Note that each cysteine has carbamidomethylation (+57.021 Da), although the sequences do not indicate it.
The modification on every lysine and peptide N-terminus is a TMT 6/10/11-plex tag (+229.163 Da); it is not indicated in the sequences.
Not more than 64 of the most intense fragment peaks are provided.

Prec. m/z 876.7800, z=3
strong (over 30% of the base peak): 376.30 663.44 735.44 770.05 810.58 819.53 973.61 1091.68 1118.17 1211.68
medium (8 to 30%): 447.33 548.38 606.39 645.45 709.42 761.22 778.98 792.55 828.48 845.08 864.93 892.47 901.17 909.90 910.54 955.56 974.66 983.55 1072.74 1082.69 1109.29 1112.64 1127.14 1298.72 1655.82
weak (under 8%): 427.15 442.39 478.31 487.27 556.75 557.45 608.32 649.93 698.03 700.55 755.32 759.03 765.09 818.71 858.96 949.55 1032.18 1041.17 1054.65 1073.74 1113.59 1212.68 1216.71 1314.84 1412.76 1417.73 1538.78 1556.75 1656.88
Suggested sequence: IVDN[Deamidated]GYGYVSNGSVYFDTAK
Assignment confidence: probable, 95%
Modifications: deamidation on N4 | Monoisotopic mass: 2627.3161 Da | Mass error: +0.8 ppm | Explained intensity: 91% | Bond coverage: 16 of 19 | Taxon: Homo sapiens | Neutral mass: 2627.318 Da | Residues the ladder does not order: I1-V2, N4-Y6
Peak identities: y1 376.30; y2 447.33; y3 548.38; y4 663.44; y5 810.58; y6 973.61; y6++ 487.27; y7 1072.74; y9 1216.71; y11 1417.73; y11++ 709.42; y12++ 759.03; b2 442.39; b3 557.45; b6 892.47; b7 949.55; b8 1112.64; b9 1211.68; b9++ 606.39; b10 1298.72; b10++ 649.93; b11 1412.76; b12++ 735.44; b13 1556.75; b13++ 778.98; b14 1655.82; b14++ 828.48; b15++ 909.90; b16++ 983.55; b17++ 1041.17; b18++ 1091.68; b19++ 1127.14; y4-H2O 645.45; y5-H2O 792.55; y6-H2O 955.56; y7-H2O 1054.65; y11-H2O++ 700.55; b11-H2O++ 698.03; b13-H2O 1538.78; b13-H2O++ 770.05; b14-H2O++ 819.53; b15-H2O++ 901.17; b17-H2O++ 1032.18; b18-H2O++ 1082.69; b19-H2O++ 1118.17; y6 isotope 974.66; y7 isotope 1073.74; b8 isotope 1113.59; b9 isotope 1212.68; b14 isotope 1656.88

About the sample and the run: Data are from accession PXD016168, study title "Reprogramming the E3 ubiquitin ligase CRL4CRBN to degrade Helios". The sample was sourced from Homo sapiens. Conditions of this sample: run type: fraction series; strain: Jurkat; material: cells; health: T-cell acute lymphoblastic leukemia cell line; time: 4 hours; tmt channels: vehicle (DMSO) x3, ALV1 1 µM, ALV2 1 µM; fraction: 15. Protease: trypsin. MS2 spectra: CID, acquired on Orbitrap Fusion Lumos. Fragment m/z values are accurate only to about 0.5.